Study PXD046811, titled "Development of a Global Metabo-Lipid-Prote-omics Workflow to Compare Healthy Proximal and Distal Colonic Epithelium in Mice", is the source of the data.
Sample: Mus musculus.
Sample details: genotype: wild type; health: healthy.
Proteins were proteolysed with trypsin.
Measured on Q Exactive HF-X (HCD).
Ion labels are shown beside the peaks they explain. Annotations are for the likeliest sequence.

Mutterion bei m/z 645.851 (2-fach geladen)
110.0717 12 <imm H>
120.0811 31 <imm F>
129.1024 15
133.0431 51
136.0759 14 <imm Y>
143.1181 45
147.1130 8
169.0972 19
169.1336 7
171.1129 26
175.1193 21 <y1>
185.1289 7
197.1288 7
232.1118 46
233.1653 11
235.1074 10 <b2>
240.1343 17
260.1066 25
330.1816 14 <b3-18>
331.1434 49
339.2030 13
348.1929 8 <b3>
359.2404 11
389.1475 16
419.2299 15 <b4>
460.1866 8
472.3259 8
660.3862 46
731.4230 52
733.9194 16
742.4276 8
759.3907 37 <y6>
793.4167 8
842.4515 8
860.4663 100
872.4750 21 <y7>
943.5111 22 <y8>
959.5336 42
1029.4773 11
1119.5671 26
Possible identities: {"FSIAILGHYNR": "99%"}
Mods: none | Explained intensity: 23% | Order not shown by the fragments: F1-S2, L6-N10
Looks chimeric with: AVC(cam)VEAGMIALR, charge 2, m/z 645.34; its peaks: 171.11 = b2, 331.14 = b3, 359.24 = y3, 472.33 = y4, 660.39 = y6, 731.42 = y7, 860.47 = y8, 959.53 = y9, 1119.57 = y10